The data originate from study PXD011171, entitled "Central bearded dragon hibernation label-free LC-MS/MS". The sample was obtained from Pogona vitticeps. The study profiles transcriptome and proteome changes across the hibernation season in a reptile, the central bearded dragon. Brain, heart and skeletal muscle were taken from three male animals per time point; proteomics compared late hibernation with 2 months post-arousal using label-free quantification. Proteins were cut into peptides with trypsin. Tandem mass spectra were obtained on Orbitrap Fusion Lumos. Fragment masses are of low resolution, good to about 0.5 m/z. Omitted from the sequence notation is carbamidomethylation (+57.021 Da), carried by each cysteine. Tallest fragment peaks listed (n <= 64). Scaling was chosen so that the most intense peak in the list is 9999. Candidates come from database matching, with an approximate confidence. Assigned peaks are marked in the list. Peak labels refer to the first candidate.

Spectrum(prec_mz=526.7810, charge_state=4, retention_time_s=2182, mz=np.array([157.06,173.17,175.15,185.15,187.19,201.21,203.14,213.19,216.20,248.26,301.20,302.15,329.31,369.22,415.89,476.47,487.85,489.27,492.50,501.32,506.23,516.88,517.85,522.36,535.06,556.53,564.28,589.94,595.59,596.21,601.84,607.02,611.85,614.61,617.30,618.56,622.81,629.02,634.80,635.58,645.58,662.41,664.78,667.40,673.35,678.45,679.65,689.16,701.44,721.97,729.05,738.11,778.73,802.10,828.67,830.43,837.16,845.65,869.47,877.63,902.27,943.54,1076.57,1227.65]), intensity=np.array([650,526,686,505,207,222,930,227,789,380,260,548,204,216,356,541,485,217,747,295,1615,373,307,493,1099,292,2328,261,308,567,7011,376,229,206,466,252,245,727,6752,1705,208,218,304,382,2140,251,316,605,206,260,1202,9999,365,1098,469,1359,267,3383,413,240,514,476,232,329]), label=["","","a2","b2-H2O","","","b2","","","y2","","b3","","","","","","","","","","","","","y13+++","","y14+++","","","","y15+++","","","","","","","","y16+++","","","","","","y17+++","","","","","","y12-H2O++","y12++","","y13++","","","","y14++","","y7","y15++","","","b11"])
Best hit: SDVLSKPSQERPFKQETK
How sure: 0.99
Molecular formula: C91H150N26O31
Calculated monoisotopic mass: 2103.0960 Da
Mass error: -0.5 ppm
Explained intensity: 65%
Bonds covered: 8 of 17
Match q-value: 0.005
Measured neutral mass: 2103.095 Da